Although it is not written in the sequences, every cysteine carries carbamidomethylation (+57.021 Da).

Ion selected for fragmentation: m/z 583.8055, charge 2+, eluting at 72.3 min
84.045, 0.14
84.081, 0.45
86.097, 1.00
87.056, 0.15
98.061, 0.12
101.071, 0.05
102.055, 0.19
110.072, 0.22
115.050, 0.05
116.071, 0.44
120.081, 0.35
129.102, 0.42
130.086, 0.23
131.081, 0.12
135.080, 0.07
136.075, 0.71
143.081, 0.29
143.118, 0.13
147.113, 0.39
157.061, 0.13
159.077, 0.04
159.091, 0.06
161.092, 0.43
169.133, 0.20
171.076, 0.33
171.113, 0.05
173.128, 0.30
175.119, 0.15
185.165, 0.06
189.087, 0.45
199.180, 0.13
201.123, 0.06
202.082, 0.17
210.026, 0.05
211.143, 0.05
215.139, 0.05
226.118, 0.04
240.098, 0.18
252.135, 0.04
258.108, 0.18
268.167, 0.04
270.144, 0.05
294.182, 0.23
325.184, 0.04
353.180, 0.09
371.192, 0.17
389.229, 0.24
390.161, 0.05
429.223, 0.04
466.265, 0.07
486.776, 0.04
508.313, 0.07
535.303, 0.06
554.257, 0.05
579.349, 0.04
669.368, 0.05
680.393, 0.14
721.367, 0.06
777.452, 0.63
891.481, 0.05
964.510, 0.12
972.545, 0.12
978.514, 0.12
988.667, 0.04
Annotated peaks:
- y1, 147.113
- y2, 294.182
- y4, 508.313
- y5, 579.349
- y6, 680.393
- y7, 777.452
- y7++, 389.229
- b2, 189.087
- b4, 390.161
- y1-H2O, 129.102
- y1-NH3, 130.086
- b2-H2O, 171.076
- b3-H2O, 258.108
- a2, 161.092
- internal SN, 202.082
- internal TI, 215.139
- internal PTA-H2O, 252.135
- internal PTA, 270.144
- internal PTAT, 371.192
- immonium K-NH3, 84.081
- immonium L/I, 86.097
- immonium N, 87.056
- immonium F, 120.081
Plausible peptides:
1. STSNPTATIFK: 99%
Formula: C51H83N13O18; Precursor error: -1.2 ppm; Bonds covered: 7 of 10; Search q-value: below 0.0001; From protein: Cucumisin (LOC100793805, K7M592); Measured neutral mass: 1165.596 Da

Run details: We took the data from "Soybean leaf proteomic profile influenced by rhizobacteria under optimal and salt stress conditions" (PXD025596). The sample was obtained from Glycine max. Experimental condition: material: leaf; setting: growth chamber, vermiculite; time: 28 days after planting. Protease: trypsin. Spectra from Q Exactive HF.